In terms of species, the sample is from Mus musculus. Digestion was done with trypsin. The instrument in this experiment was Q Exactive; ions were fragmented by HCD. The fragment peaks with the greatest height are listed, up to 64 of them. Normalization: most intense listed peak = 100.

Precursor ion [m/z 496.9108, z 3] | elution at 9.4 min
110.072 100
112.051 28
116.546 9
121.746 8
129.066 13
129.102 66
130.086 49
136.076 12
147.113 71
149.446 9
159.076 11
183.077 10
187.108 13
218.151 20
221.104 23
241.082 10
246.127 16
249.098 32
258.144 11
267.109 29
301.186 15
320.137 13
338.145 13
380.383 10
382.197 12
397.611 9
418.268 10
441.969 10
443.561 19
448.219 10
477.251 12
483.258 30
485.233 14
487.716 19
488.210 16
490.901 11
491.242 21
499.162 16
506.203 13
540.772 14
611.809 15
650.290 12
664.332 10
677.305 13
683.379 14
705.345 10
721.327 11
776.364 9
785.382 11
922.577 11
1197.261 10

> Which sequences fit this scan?
EHAADGPQHQSLAK
Conf.: 0.99

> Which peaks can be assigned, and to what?
y(1) at 147.113; y(2) at 218.151; y(4) at 418.268; y(6) at 683.379; y(9)^2+ at 483.258; y(10)^2+ at 540.772; y(12)^2+ at 611.809; b(2) at 267.109; b(3) at 338.145; y(1)-H2O at 129.102; y(1)-NH3 at 130.086; b(2)-H2O at 249.098; b(3)-H2O at 320.137; b(5)-H2O at 506.203; parent-H2O^3+ at 490.901; parent-NH3^3+ at 491.242; imm. H at 110.072